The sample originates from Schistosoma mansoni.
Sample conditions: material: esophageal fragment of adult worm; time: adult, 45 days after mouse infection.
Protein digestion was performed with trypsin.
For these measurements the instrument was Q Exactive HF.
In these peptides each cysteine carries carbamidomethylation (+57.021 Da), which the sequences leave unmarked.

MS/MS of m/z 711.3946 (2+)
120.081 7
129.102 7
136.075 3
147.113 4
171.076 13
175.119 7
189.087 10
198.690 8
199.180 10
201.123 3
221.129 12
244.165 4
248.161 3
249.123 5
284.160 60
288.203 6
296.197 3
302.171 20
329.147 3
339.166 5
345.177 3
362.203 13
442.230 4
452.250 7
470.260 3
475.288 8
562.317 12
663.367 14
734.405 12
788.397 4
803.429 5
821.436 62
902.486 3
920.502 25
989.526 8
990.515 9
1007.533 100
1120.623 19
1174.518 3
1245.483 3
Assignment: STLISVSATSLNTK
Confidence: 0.99
Molecular formula: C60H108N16O23 | Theoretical neutral mass: 1420.7773 Da | Error: -1.9 ppm | Intensity explained: 81% | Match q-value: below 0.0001 | From protein: Putative chaperonin containing t-complex protein 1, zeta subunit, tcpz (G4V5L4) | Taxon: Schistosoma mansoni | Stretches of unproven order: S1-T2
Fragment matches: 147.113 y1, 248.161 y2, 362.203 y3, 475.288 y4, 562.317 y5, 663.367 y6, 734.405 y7, 821.436 y8, 920.502 y9, 1007.533 y10, 1120.623 y11, 189.087 b2, 302.171 b3, 129.102 y1-H2O, 345.177 y3-NH3, 803.429 y8-H2O, 902.486 y9-H2O, 989.526 y10-H2O, 990.515 y10-NH3, 171.076 b2-H2O, 284.160 b3-H2O, 201.123 IS internal